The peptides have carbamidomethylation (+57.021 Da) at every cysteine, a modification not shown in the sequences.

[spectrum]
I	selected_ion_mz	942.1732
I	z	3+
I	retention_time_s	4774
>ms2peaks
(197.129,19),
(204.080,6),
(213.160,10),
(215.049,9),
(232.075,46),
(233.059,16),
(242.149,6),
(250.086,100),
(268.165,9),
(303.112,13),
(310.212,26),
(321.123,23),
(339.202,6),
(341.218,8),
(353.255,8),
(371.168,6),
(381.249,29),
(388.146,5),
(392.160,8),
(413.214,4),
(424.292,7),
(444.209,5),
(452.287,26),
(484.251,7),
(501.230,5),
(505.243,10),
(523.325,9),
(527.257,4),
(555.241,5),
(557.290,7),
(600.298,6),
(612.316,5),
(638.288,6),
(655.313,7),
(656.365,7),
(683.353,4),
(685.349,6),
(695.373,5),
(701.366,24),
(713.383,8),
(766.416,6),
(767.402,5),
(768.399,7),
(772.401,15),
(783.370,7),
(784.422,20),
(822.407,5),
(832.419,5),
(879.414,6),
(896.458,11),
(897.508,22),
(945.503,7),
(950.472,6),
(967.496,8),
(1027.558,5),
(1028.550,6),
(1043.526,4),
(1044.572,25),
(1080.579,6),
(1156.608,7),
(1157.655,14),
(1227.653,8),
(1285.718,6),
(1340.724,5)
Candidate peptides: {"VLQSGDLALFLGAGNLNQQIAPVLAACA": "99%"}
Matched intensity: 69%
Bond coverage: 15 of 27
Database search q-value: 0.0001
Measured neutral mass: 2823.498 Da
Annotation:
* 197.13 = int. PV
* 213.16 = b2
* 232.08 = y2-H2O
* 242.15 = int. LQ
* 250.09 = y2
* 268.17 = int. APV
* 303.11 = y3-H2O
* 310.21 = int. PVL
* 321.12 = y3
* 341.22 = b3
* 371.17 = int. NQQ
* 381.25 = int. IAPV
* 388.15 = int. QSGD
* 392.16 = y4
* 452.29 = int. PVLAA
* 484.25 = int. LNQQ
* 505.24 = y5
* 600.30 = b6
* 612.32 = int. PVLAAC
* 695.37 = b7-H2O
* 701.37 = y7
* 713.38 = b7
* 766.42 = b8-H2O
* 772.40 = y8
* 784.42 = b8
* 897.51 = b9
* 1044.57 = b10
* 1157.66 = b11
* 1285.72 = b13

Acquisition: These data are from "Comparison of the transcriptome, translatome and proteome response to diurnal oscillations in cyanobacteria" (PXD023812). Source species: Synechocystis sp. PCC 6803 substr. GT-I. Experimental condition: strain: PCC 6803 substrain GT-I; material: cells; medium: BG-11; setting: turbidostat photobioreactor, artificial day-night light regime, 7% CO2. Digest: trypsin. Measured on Q Exactive HF (HCD).